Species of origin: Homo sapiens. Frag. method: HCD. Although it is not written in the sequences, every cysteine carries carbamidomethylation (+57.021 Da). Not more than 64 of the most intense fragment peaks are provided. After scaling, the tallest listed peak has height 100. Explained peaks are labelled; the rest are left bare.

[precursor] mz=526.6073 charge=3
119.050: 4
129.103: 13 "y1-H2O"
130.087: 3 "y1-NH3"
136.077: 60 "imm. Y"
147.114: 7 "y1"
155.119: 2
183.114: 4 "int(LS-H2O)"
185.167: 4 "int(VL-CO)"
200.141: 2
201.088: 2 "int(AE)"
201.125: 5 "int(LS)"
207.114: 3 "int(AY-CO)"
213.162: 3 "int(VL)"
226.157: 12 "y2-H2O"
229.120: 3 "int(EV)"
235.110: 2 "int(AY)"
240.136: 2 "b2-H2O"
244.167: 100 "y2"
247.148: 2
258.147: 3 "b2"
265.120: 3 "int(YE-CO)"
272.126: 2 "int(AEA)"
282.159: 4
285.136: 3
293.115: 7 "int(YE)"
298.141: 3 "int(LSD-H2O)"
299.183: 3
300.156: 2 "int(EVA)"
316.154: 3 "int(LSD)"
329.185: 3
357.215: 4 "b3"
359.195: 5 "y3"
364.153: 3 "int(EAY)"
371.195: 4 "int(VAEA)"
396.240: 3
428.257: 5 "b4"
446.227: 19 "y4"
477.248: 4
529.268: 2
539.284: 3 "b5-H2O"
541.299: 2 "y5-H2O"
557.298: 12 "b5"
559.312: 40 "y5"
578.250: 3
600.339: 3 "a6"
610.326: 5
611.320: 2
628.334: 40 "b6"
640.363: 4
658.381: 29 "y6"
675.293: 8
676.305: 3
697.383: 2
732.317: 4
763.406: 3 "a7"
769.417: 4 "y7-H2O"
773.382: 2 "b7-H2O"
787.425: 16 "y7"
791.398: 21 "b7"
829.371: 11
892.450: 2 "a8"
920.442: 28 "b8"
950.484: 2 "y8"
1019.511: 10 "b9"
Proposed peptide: KEVAEAYEVLSDPK 0.99
PTMs: none
Formula: C70H112N16O25
Theoretical neutral mass: 1576.7985 Da
Mass error: +1.0 ppm
Matched intensity: 87%
Bond coverage: 12 of 13
Protein match: DnaJ homolog subfamily B member 4 (DNAJB4, Q9UDY4)
Order taken from the database: K1-E2